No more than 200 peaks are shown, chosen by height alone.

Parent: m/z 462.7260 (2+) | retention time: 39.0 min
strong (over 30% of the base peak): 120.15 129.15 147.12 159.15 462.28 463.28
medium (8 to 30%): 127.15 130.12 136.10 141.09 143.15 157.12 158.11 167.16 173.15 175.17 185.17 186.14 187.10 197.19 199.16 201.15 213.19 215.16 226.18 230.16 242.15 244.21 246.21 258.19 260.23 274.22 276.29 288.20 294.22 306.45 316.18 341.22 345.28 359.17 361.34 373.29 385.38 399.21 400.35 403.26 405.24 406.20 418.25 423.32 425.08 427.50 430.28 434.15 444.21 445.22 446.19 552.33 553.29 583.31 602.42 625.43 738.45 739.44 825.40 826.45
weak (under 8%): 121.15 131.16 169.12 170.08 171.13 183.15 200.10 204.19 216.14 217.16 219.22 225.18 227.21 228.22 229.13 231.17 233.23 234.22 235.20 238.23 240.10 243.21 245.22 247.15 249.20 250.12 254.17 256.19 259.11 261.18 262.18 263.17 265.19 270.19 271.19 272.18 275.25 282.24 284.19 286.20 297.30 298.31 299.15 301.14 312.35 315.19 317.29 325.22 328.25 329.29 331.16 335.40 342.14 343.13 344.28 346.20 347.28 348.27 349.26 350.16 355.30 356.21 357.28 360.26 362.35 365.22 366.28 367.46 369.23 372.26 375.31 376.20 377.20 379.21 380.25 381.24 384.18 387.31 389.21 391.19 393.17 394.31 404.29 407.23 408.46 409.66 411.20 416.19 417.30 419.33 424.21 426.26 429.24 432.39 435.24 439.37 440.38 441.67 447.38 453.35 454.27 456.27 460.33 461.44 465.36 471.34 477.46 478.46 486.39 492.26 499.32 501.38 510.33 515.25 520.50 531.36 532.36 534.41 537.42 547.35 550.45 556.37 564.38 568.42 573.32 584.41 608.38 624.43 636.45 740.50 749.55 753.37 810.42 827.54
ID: VSWEEFK - 99%
Theoretical neutral mass: 923.4389 Da
Explained intensity: 14%
Backbone bonds with an ion: 6 of 6
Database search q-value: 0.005
Order not shown by the fragments: none
Fragment matches:
  120.15 F immonium
  129.15 y1-H2O
  147.12 y1
  169.12 b2-H2O
  187.10 b2
  294.22 y2
  373.29 b3
  423.32 y3
  552.33 y4
  738.45 y5
  739.44 y5 13C
  825.40 y6

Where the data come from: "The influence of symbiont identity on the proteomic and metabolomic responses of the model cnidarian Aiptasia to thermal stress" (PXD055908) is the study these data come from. The sample is from Exaiptasia diaphana. The sample: material: host tissue fraction (symbionts removed). The protease used was trypsin. Run on Orbitrap Fusion Lumos, fragmented with HCD. Fragments were measured at unit resolution, so match them within 0.5 m/z.